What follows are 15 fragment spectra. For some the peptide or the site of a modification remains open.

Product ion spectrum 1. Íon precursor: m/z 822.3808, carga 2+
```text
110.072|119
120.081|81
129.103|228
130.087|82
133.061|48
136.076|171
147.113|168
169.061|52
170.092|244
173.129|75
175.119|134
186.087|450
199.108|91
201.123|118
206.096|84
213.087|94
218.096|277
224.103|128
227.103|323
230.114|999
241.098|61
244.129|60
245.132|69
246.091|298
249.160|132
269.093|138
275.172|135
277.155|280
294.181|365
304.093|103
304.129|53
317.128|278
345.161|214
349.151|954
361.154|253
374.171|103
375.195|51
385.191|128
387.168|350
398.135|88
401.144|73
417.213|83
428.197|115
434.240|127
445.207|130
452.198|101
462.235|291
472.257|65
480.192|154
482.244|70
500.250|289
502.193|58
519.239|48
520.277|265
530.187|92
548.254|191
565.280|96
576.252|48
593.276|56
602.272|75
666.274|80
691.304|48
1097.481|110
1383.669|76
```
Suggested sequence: NMVTVTESIM(+15.99)EDQK picked at isotope +3, favoured
Labelled peaks: 129.103 is y1-H2O; 130.087 is y1-NH3; 147.113 is y1; 218.096 is a2; 246.091 is b2; 275.172 is y2; 345.161 is b3; 428.197 is b4-H2O; 519.239 is y4; 666.274 is y5

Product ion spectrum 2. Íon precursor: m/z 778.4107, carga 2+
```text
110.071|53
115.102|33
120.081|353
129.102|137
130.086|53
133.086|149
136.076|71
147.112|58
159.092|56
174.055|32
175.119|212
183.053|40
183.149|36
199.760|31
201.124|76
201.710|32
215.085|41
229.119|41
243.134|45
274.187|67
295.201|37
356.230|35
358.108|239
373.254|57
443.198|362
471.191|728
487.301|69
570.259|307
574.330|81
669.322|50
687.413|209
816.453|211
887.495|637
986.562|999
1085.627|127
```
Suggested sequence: C(+39.99)VDLVVAELSNVVR, favoured
Labelled peaks: 175.119 is y1; 201.124 is int LS; 215.085 is a2; 229.119 is int DL; 243.134 is int EL; 274.187 is y2; 356.230 is y3-NH3; 358.108 is b3; 373.254 is y3; 443.198 is a4; 471.191 is b4; 487.301 is y4; 570.259 is b5; 574.330 is y5; 669.322 is b6; 687.413 is y6; 816.453 is y7; 887.495 is y8; 986.562 is y9; 1085.627 is y10

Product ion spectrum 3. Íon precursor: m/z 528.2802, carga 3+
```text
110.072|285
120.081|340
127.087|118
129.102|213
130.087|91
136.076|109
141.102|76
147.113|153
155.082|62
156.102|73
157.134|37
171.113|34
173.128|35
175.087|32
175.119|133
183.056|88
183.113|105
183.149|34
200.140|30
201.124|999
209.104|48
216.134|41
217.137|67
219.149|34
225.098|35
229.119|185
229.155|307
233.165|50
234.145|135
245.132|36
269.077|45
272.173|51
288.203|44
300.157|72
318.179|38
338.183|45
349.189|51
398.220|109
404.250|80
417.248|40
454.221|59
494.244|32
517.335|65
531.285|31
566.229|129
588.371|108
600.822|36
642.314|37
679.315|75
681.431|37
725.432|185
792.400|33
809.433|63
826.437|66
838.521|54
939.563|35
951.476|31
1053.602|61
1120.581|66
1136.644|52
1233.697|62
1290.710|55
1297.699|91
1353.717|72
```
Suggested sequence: DIGPM(+15.99)NTLHALGLSK, secure
Labelled peaks: 110.072 is H immonium; 127.087 is int GP-CO; 129.102 is y1-H2O; 130.087 is y1-NH3; 147.113 is y1; 155.082 is int GP; 171.113 is int IG; 201.124 is a2; 209.104 is int HA; 216.134 is y2-H2O; 229.119 is b2; 234.145 is y2; 404.250 is y4; 517.335 is y5; 588.371 is y6; 600.822 is y11^2+; 725.432 is y7; 838.521 is y8; 939.563 is y9; 1053.602 is y10; 1136.644 is y11-CH4SO; 1233.697 is y12-CH4SO; 1290.710 is y13-CH4SO; 1297.699 is y12

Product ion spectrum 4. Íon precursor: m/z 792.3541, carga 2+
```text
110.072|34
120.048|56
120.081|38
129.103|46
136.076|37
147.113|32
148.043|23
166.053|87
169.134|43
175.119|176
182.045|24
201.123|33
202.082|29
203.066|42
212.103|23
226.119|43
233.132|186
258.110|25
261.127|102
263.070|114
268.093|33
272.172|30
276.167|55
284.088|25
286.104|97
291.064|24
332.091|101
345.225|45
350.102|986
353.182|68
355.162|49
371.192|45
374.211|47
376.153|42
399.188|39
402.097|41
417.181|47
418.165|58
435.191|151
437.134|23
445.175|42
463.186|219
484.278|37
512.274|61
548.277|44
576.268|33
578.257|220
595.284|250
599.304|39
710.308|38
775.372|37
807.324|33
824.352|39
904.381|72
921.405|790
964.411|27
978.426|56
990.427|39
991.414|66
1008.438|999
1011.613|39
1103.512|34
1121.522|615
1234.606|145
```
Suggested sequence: SDM(+15.99)ILSPNDW(+31.99)TTR, probable
Labelled peaks: 175.119 is y1; 201.123 is int LS; 203.066 is b2; 212.103 is int PN; 233.132 is int M(+15.99)I-CO; 261.127 is int M(+15.99)I; 263.070 is int DM(+15.99); 276.167 is y2; 286.104 is b3-CH4SO; 332.091 is b3-H2O; 350.102 is b3; 374.211 is int M(+15.99)IL; 376.153 is int DM(+15.99)I; 399.188 is b4-CH4SO; 435.191 is a4; 445.175 is b4-H2O; 463.186 is b4; 512.274 is b5-CH4SO; 548.277 is a5; 576.268 is b5; 578.257 is y4-NH3; 595.284 is y4; 599.304 is b6-CH4SO; 710.308 is y5; 807.324 is y6-NH3; 824.352 is y6; 904.381 is y7-NH3; 921.405 is y7; 990.427 is y8-H2O; 991.414 is y8-NH3; 1008.438 is y8; 1103.512 is y9-H2O; 1121.522 is y9; 1234.606 is y10

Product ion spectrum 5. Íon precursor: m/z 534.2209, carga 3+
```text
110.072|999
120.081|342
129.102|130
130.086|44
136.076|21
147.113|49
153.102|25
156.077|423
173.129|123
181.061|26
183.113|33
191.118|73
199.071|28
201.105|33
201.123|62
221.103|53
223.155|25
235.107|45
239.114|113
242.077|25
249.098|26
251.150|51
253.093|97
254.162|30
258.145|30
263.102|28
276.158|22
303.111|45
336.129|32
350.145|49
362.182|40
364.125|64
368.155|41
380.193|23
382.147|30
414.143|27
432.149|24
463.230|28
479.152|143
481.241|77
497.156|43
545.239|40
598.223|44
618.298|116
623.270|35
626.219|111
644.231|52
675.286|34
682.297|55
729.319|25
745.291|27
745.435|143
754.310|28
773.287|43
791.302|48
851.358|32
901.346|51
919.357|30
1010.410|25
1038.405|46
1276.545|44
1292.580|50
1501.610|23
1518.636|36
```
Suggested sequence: EDHDFFQHLEM(+15.99)H, secure
Labelled peaks: 110.072 is H immonium; 120.081 is F immonium; 156.077 is y1; 223.155 is int HL-CO; 235.107 is int DF-CO; 239.114 is y2-CH4SO; 251.150 is int HL; 253.093 is int DH; 263.102 is int DF; 303.111 is y2; 362.182 is int HLE-H2O; 364.125 is b3-H2O; 368.155 is y3-CH4SO; 380.193 is int HLE; 414.143 is y3-H2O; 479.152 is b4-H2O; 481.241 is y4-CH4SO; 545.239 is y4; 618.298 is y5-CH4SO; 626.219 is b5-H2O; 644.231 is b5; 682.297 is y5; 773.287 is b6-H2O; 791.302 is b6; 901.346 is b7-H2O; 919.357 is b7; 1038.405 is b8-H2O; 1292.580 is y10-CH4SO

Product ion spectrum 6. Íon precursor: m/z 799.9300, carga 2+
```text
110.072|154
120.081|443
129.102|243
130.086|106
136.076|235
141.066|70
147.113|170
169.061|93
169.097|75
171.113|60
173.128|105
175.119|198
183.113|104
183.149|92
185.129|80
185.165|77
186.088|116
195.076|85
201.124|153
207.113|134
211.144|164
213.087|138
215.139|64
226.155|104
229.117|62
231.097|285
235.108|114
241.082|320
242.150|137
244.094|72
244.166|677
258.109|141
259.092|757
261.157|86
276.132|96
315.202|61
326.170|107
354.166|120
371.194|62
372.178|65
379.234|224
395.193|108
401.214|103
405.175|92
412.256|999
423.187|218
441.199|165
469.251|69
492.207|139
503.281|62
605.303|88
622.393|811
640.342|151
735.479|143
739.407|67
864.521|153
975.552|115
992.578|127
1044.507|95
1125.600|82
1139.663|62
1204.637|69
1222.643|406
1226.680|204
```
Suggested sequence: EEISFQEIPLPAPK picked at isotope +1, secure
Labelled peaks: 120.081 is F immonium; 129.102 is y1-H2O; 130.086 is y1-NH3; 147.113 is y1; 169.097 is int PA; 173.128 is int IS-CO; 183.113 is int IS-H2O; 183.149 is int IP-CO; 201.124 is int IS; 207.113 is int SF-CO; 211.144 is int IP; 226.155 is y2-H2O; 231.097 is a2; 235.108 is int SF; 241.082 is b2-H2O; 244.166 is y2; 258.109 is int QE; 259.092 is b2; 276.132 is int FQ; 315.202 is y3; 354.166 is b3-H2O; 371.194 is int QEI; 372.178 is b3; 379.234 is int PLPA; 405.175 is int FQE; 412.256 is y4; 441.199 is b4-H2O; 492.207 is int SFQE; 622.393 is y6; 735.479 is y7; 864.521 is y8; 975.552 is y9-NH3; 992.578 is y9; 1226.680 is y11

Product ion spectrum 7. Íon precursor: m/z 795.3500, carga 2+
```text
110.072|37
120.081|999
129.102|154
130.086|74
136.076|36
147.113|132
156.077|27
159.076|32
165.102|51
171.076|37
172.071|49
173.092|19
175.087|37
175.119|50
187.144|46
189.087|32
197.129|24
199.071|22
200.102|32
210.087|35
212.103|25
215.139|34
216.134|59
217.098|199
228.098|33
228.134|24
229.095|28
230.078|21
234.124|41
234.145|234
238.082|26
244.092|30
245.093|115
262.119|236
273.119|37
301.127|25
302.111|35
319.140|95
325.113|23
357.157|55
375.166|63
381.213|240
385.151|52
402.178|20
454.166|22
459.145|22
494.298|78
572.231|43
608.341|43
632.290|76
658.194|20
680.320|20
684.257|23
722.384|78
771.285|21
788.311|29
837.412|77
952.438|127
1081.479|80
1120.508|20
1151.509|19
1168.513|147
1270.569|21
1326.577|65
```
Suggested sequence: FNGTSEDDNNLFSK picked at isotope +2, secure
Labelled peaks: 120.081 is F immonium; 129.102 is y1-H2O; 130.086 is y1-NH3; 147.113 is y1; 159.076 is int GT; 171.076 is int TS-H2O; 172.071 is int NG; 189.087 is int TS; 216.134 is y2-H2O; 228.134 is int NL; 229.095 is int NN; 230.078 is int DN; 234.124 is a2; 234.145 is y2; 245.093 is b2-NH3; 262.119 is b2; 273.119 is int NGT; 301.127 is b3-H2O; 302.111 is b3-NH3; 319.140 is b3; 381.213 is y3; 402.178 is b4-H2O; 459.145 is int DDNN; 494.298 is y4; 608.341 is y5; 722.384 is y6; 837.412 is y7; 952.438 is y8; 1081.479 is y9; 1168.513 is y10; 1326.577 is y12

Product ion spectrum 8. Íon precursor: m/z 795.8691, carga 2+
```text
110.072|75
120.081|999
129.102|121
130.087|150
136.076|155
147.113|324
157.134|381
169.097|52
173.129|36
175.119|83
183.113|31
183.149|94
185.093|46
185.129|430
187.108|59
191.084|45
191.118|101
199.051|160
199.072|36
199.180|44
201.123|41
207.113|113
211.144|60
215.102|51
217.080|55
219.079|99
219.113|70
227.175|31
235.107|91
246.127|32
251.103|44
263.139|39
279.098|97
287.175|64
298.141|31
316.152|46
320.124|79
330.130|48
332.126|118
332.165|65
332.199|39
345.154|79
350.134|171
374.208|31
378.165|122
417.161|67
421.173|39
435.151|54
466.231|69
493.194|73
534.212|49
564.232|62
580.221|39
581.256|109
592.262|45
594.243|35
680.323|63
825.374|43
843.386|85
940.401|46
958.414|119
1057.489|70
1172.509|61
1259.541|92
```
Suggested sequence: IAFSDVDYVDTW(+31.99)K, probable
Labelled peaks: 120.081 is F immonium; 129.102 is y1-H2O; 130.087 is y1-NH3; 136.076 is Y immonium; 147.113 is y1; 157.134 is a2; 185.129 is b2; 187.108 is int DV-CO; 191.118 is int AF-CO; 199.072 is int DT-H2O; 207.113 is int FS-CO; 215.102 is int DV; 217.080 is int DT; 219.113 is int AF; 235.107 is int FS; 251.103 is int DY-CO; 263.139 is int YV; 279.098 is int DY; 298.141 is int VDT-H2O; 316.152 is int VDT; 320.124 is int TW(+31.99); 330.130 is int DVD; 332.126 is int FSD-H2O; 332.199 is b3; 350.134 is int FSD; 378.165 is int VDY; 417.161 is int SDVD; 421.173 is int AFSD; 435.151 is int DTW(+31.99); 466.231 is y3; 493.194 is int DVDY; 564.232 is y4-NH3; 581.256 is y4; 680.323 is y5; 825.374 is y6-H2O; 843.386 is y6; 940.401 is y7-H2O; 958.414 is y7; 1057.489 is y8; 1172.509 is y9; 1259.541 is y10

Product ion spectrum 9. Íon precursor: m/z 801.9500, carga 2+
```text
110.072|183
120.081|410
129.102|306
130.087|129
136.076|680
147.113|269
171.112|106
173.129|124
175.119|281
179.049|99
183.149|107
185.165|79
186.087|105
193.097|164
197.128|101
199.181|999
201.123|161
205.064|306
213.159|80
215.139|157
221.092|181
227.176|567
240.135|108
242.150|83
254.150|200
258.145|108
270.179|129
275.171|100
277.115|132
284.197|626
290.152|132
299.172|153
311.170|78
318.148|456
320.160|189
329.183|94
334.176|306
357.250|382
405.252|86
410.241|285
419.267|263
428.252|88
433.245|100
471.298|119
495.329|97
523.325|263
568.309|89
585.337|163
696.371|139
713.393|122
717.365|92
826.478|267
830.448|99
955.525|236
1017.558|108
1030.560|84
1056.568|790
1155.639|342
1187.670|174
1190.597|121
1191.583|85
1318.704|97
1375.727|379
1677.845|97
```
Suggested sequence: ILGYVTELQNNPLK picked at isotope +1, secure
Labelled peaks: 129.102 is y1-H2O; 130.087 is y1-NH3; 136.076 is Y immonium; 147.113 is y1; 171.112 is int LG; 173.129 is int VT-CO; 193.097 is int GY-CO; 199.181 is a2; 201.123 is int VT; 221.092 is int GY; 227.176 is b2; 242.150 is int LQ; 284.197 is b3; 320.160 is int GYV; 334.176 is int LGY; 357.250 is y3; 433.245 is int LGYV; 471.298 is y4; 568.309 is y5-NH3; 585.337 is y5; 696.371 is y6-NH3; 713.393 is y6; 826.478 is y7; 955.525 is y8; 1017.558 is b9; 1056.568 is y9; 1155.639 is y10; 1318.704 is y11; 1375.727 is y12

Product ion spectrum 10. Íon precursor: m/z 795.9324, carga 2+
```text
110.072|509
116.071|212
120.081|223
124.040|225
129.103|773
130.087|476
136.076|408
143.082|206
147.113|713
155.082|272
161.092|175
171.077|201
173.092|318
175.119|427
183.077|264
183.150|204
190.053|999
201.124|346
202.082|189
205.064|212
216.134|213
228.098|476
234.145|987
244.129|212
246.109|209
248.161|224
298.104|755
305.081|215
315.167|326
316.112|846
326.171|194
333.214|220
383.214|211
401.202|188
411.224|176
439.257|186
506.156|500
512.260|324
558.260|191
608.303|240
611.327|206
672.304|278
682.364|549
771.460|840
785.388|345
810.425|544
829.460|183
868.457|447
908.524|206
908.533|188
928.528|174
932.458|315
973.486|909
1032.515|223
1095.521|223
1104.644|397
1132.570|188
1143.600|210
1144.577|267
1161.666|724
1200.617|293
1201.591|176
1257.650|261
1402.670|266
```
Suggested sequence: EADIGPVHPDILVSK picked at isotope +1, secure
Labelled peaks: 110.072 is H immonium; 129.103 is y1-H2O; 130.087 is y1-NH3; 147.113 is y1; 173.092 is a2; 183.077 is b2-H2O; 216.134 is y2-H2O; 234.145 is y2; 298.104 is b3-H2O; 316.112 is b3; 326.171 is int PDI; 333.214 is y3; 401.202 is b8-H2O^2+; 439.257 is int PDIL; 771.460 is y7; 908.524 is y8; 1104.644 is y10; 1161.666 is y11; 1257.650 is b12

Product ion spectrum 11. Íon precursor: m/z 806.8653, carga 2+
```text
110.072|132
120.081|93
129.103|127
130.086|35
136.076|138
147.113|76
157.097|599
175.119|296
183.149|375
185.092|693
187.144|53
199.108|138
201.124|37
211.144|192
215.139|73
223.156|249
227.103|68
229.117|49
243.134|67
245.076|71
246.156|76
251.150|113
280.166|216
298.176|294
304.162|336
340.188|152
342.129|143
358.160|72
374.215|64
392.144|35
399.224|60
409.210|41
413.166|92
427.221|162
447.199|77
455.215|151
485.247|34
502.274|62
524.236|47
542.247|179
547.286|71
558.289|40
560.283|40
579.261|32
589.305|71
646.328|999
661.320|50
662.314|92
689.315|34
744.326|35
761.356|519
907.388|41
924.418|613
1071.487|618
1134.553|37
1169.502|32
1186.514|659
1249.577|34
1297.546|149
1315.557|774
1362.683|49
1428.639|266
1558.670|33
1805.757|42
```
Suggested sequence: SPIEDFYN(+0.98)GSQQAR, secure
Labelled peaks: 120.081 is F immonium; 136.076 is Y immonium; 157.097 is a2; 175.119 is y1; 183.149 is int PI-CO; 185.092 is b2; 211.144 is int PI; 215.139 is int IE-CO; 243.134 is int IE; 245.076 is int ED; 246.156 is y2; 280.166 is b3-H2O; 298.176 is b3; 340.188 is int PIE; 358.160 is int IED; 374.215 is y3; 392.144 is int EDF; 399.224 is a4; 409.210 is b4-H2O; 427.221 is b4; 455.215 is int PIED; 485.247 is y4-NH3; 502.274 is y4; 524.236 is b5-H2O; 542.247 is b5; 589.305 is y5; 646.328 is y6; 661.320 is a6; 689.315 is b6; 744.326 is y7-NH3; 761.356 is y7; 907.388 is y8-NH3; 924.418 is y8; 1071.487 is y9; 1186.514 is y10; 1297.546 is y11-H2O; 1315.557 is y11; 1428.639 is y12

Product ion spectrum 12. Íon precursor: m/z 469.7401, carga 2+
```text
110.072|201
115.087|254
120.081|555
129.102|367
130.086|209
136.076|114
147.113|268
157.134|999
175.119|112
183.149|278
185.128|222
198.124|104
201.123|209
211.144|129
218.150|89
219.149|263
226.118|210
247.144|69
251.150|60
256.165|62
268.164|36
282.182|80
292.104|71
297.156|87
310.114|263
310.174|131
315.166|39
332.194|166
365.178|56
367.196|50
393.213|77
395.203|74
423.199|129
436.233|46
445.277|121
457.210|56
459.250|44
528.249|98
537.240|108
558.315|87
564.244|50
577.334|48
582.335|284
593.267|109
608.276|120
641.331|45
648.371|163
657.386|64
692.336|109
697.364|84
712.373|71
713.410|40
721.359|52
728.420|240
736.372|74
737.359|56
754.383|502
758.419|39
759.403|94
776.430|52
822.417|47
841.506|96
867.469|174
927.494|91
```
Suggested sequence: FVVGGNW(+31.99)K, favoured
Labelled peaks: 120.081 is F immonium; 129.102 is y1-H2O; 130.086 is y1-NH3; 147.113 is y1; 219.149 is a2; 247.144 is b2; 365.178 is y2; 593.267 is y5; 692.336 is y6

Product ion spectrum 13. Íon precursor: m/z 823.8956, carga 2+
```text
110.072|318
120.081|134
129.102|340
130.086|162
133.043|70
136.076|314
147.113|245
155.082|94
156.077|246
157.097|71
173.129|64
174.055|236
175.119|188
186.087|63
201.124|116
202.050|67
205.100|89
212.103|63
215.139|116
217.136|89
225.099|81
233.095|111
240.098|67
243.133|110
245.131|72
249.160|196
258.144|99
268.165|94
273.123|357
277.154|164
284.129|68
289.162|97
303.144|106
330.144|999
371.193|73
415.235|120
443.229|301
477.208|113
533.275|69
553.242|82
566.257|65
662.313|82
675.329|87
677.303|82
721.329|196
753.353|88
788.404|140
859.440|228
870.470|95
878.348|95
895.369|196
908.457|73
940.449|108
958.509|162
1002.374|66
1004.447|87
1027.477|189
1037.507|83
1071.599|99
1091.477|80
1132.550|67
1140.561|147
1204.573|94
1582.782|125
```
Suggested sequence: (+27.99)-FPGLLSHQESM(+15.99)TQK, favoured
Labelled peaks: 110.072 is H immonium; 120.081 is F immonium; 129.102 is y1-H2O; 130.086 is y1-NH3; 147.113 is y1; 245.131 is a2; 258.144 is y2-NH3; 268.165 is int PGL; 273.123 is b2; 330.144 is b3; 415.235 is a4; 443.229 is b4; 675.329 is y6-CH4SO; 908.457 is b8; 940.449 is y8-CH4SO; 1004.447 is y8; 1027.477 is y9-CH4SO; 1037.507 is b9; 1091.477 is y9; 1140.561 is y10-CH4SO; 1204.573 is y10

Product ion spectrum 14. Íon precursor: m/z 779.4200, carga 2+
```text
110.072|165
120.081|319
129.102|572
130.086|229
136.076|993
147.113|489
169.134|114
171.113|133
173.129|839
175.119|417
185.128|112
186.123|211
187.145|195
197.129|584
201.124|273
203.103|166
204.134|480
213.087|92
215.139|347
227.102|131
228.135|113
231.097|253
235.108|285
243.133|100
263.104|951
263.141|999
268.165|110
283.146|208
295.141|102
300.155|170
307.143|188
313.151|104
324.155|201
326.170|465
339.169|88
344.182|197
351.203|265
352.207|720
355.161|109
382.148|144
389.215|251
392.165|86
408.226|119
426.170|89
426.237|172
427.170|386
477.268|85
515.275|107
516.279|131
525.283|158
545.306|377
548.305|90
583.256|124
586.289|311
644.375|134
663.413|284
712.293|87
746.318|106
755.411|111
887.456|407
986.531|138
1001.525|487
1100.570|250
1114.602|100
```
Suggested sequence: LTEINVDQVGVNGAK picked at isotope +1, secure
Labelled peaks: 129.102 is y1-H2O; 130.086 is y1-NH3; 147.113 is y1; 187.145 is a2; 197.129 is b2-H2O; 201.124 is y2-NH3; 215.139 is b2; 326.170 is b3-H2O; 344.182 is b3; 389.215 is y4; 545.306 is y6; 644.375 is y7; 755.411 is y8-NH3; 887.456 is y9; 986.531 is y10; 1100.570 is y11

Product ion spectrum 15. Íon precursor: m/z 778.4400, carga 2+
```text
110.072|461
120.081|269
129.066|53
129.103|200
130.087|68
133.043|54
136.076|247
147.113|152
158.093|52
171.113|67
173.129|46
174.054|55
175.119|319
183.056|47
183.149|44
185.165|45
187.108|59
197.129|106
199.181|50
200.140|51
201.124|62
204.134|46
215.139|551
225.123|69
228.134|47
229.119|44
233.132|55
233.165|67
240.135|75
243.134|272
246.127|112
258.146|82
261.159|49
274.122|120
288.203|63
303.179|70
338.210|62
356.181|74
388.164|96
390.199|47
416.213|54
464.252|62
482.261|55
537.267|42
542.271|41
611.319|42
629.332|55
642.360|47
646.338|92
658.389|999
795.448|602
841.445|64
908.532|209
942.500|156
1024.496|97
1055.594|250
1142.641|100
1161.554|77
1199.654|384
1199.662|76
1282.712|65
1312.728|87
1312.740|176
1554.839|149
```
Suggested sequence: EILGSFLHPSTVVR picked at isotope +1, secure
Labelled peaks: 110.072 is H immonium; 120.081 is F immonium; 158.093 is y1-NH3; 171.113 is int LG; 173.129 is int TV-CO; 175.119 is y1; 201.124 is int TV; 215.139 is a2; 225.123 is b2-H2O; 233.165 is int FL-CO; 240.135 is int LGS-H2O; 243.134 is b2; 258.146 is int LGS; 261.159 is int FL; 338.210 is b3-H2O; 482.261 is b5-H2O; 629.332 is b6-H2O; 658.389 is y6; 795.448 is y7; 908.532 is y8; 1055.594 is y9; 1142.641 is y10; 1199.654 is y11; 1312.740 is y12

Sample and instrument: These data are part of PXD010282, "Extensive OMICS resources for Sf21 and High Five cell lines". The study's record names Spodoptera frugiperda and Trichoplusia ni. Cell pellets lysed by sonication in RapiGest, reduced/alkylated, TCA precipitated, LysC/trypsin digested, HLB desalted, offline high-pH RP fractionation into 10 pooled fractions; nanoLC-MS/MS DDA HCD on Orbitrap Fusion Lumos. The protein sample was treated with trypsin for digestion. Multiply charged fragments may be listed at their singly charged m/z, since the data were charge-deconvoluted.